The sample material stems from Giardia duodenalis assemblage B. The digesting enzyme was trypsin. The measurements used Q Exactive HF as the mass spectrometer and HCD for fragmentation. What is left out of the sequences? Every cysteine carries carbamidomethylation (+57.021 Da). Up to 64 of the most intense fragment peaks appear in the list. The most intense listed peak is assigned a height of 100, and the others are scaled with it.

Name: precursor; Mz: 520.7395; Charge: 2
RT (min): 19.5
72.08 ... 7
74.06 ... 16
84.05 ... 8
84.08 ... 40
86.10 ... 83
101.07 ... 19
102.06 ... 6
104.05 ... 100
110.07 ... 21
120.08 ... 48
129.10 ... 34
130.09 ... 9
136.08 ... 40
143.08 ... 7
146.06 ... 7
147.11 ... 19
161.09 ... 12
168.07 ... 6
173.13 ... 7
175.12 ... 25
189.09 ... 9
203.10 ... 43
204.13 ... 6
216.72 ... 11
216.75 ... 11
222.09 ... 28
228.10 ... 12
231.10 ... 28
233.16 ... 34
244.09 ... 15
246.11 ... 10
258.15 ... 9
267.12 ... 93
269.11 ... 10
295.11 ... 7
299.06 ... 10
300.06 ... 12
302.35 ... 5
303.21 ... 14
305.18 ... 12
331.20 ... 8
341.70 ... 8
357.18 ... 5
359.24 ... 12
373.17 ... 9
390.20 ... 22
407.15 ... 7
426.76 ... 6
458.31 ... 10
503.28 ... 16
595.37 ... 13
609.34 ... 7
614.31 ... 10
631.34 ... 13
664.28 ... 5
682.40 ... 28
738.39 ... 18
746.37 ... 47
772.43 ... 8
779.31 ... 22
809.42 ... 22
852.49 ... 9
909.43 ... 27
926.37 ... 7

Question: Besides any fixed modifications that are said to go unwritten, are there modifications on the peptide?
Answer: No modifications to list.

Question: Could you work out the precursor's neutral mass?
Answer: 1039.464 Da; that is (m/z − 1.00728) times 2.

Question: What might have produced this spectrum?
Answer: MYDQLNEK 99%

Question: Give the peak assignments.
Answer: imm. E-18 at 84.05; imm. K-17 at 84.08; imm. L/I at 86.10; imm. Q at 101.07; imm. E at 102.06; imm. M at 104.05; y1-18 at 129.10; y1-17 at 130.09; imm. Y at 136.08; y1 at 147.11; internal-DQ at 244.09; y2-18 at 258.15; a2 at 267.12; b2 at 295.11; internal-DQL at 357.18; y3-17 at 373.17; y3 at 390.20; internal-YDQ at 407.15; y4 at 503.28; y5-17 at 614.31; y5 at 631.34; y6 at 746.37; y7 at 909.43

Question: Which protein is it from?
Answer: Beta giardin (bg, A0A5S9MJR8), residues 146 to 153; it is shared, with other genes numbering 3.

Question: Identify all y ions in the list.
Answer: y1, y3, y4, y5, y6 and y7.

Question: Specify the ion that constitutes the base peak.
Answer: That's imm. M at m/z 104.05, in other words the immonium ion of methionine.